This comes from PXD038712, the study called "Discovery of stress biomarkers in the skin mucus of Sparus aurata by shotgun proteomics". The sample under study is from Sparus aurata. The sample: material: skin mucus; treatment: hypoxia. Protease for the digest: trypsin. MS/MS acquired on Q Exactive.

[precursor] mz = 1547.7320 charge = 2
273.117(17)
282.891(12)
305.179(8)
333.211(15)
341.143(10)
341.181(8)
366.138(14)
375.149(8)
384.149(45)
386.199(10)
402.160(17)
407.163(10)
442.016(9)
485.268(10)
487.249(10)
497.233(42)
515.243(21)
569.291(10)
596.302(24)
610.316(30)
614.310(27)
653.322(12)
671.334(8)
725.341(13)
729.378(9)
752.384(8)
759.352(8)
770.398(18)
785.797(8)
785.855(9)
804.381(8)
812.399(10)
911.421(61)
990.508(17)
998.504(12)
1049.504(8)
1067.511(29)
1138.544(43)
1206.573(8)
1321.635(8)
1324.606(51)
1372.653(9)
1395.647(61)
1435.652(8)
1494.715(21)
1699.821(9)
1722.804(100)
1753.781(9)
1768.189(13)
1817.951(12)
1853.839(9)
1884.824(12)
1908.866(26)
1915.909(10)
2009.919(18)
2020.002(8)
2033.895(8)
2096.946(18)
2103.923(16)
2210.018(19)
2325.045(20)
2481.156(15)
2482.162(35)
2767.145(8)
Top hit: ESGQLVGVDLSTGEPMVAGEAGVWDNYSVK (prob. 99%)
Modifications: none | Formula: C134H208N34O48S | Calculated monoisotopic mass: 3093.4601 Da | Error: -3.4 ppm | Share of listed intensity explained: 76% | Bond coverage: 19 of 29 | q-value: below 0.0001 | Protein: Chaperonin containing TCP1, subunit 6A (zeta 1) (CCT6B, A0A671X5C7) | Position in protein: 485-514 | Observed mass: 3093.449 Da | Order not fixed by the main ion series: E1-Q4, G13-E14, P15-M16, G19-E20, G22-V23, N26-Y27, S28-K30
Peak labels: int SGQ (273.117) | y3+ (333.211) | int STGE (375.149) | b4-H2O+ (384.149) | int SGQL (386.199) | b4+ (402.160) | a5+ (487.249) | b5-H2O+ (497.233) | b5+ (515.243) | b6-H2O+ (596.302) | y5+ (610.316) | b6+ (614.310) | b7-H2O+ (653.322) | b7+ (671.334) | y6+ (725.341) | b8-H2O+ (752.384) | b8+ (770.398) | y15-H2O++ (804.381) | y7+ (911.421) | b10+ (998.504) | y9-H2O+ (1049.504) | y9+ (1067.511) | y10+ (1138.544) | y12+ (1324.606) | b14+ (1372.653) | y13+ (1395.647) | y14+ (1494.715) | b17+ (1699.821) | y16+ (1722.804) | y18+ (1908.866) | y19+ (2009.919) | y20+ (2096.946) | y21+ (2210.018) | y22+ (2325.045) | y24+ (2481.156) | y24+ 13C (2482.162)